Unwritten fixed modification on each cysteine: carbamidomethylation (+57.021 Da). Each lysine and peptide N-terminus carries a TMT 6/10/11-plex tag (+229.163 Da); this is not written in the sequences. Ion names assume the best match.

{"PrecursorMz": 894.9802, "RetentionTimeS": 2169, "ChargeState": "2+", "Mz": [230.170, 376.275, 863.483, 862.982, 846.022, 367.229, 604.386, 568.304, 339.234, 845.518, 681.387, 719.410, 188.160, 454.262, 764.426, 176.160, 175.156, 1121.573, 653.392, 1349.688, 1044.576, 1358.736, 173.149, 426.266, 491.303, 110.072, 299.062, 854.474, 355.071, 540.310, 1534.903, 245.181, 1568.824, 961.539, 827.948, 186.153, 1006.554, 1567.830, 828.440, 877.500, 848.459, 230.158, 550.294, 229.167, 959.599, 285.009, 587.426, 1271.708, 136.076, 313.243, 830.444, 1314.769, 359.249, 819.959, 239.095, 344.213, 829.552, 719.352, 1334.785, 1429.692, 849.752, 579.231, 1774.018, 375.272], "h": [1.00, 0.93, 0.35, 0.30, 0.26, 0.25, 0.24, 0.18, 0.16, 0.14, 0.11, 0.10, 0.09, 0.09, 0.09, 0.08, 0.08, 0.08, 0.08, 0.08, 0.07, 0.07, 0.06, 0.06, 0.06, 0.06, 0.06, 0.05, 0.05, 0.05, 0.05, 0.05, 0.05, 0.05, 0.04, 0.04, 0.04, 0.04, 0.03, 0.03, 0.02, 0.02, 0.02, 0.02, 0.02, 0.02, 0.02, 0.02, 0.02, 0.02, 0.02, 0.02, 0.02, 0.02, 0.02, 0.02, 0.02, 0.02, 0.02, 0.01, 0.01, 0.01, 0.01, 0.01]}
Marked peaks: immonium H at 110.07, cleaved tag at 230.17, a1 at 339.23, y1-17 at 359.25, b1 at 367.23, y1 at 376.28, a2 at 426.27, b2 at 454.26, y2 at 491.30, a3 at 540.31, b3-18 at 550.29, b3 at 568.30, y3 at 604.39, a4 at 653.39, b4 at 681.39, y4 at 719.41, b5-64 at 764.43, y5-18 at 830.44, y5 at 848.46, prec-64^2+ at 862.98, prec-64^2+ iso1 at 863.48, y6 at 961.54, b7-64 at 1006.55, y7-64 at 1044.58, b8-64 at 1121.57, y9-64 at 1271.71, b10-64 at 1349.69, y10-64 at 1358.74
Shortlist:
1. HSNLM(ox)LEDLDK, probability 99%
PTMs: oxidation on M5; Formula: C71[13C]8H131N17[15N]2O25S; Monoisotopic mass: 1787.9493 Da; Matched intensity: 75%; Residues whose order the peaks leave open: none

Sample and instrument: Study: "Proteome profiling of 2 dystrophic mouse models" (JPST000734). Derived from Mus musculus. Recorded for this sample: strain: C57BL/6 background; material: tibialis anterior muscle; health: mixed: healthy and Duchenne muscular dystrophy models; multiplexed genotypes: wild type, mdx, mdx52 (3 mice each); fraction: IEF fraction 64. Protease for the digest: trypsin. Fragment spectra were generated by HCD and measured on Q Exactive.